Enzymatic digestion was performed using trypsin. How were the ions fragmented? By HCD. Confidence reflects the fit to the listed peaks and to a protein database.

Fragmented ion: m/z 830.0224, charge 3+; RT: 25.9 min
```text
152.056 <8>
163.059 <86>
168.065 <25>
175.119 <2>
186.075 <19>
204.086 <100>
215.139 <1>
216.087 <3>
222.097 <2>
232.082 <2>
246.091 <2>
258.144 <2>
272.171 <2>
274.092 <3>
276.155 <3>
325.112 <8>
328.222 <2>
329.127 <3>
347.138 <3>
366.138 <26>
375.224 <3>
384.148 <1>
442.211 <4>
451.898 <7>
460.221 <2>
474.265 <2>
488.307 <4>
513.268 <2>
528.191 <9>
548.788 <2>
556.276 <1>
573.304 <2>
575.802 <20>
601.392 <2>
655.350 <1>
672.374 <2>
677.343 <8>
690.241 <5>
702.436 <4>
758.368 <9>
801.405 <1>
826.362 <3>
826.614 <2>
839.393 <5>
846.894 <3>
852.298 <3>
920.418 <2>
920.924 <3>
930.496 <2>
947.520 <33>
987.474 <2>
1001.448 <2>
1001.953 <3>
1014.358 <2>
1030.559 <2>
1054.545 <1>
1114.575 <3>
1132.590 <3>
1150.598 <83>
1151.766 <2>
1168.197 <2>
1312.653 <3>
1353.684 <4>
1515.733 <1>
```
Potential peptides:
  N[Glycan:HexNAc2Hex7]MTLLVEK, probability 0.90
PTMs: an N-glycan of composition HexNAc2Hex7 on N1; Molecular formula: C99H170N12O58S; Monoisotopic mass: 2487.0443 Da; Error: +0.4 ppm; Explained intensity: 71%; Neutral mass: 2487.045 Da
Fragment annotation: HexNAc-2H2O oxonium at 168.065; HexNAc-H2O oxonium at 186.075; HexNAc oxonium at 204.086; TL internal at 215.139; b2 at 246.091; y2-18 at 258.144; y2 at 276.155; TLL internal at 328.222; b3-18 at 329.127; b3 at 347.138; HexHexNAc oxonium at 366.138; y3 at 375.224; b4-18 at 442.211; Y2^3 at 451.898; b4 at 460.221; Y0^2 at 474.265; y4 at 488.307; Hex2HexNAc oxonium at 528.191; b5-17 at 556.276; b5 at 573.304; Y1^2 at 575.802; y5 at 601.392; b6-17 at 655.350; b6 at 672.374; Y2^2 at 677.343; y6 at 702.436; Y3^2 at 758.368; Y4^2 at 839.393; Y5^2 at 920.418; Y5^2 iso1 at 920.924; Y0 at 947.520; Y1 at 1150.598; Y2 at 1353.684; Y3 at 1515.733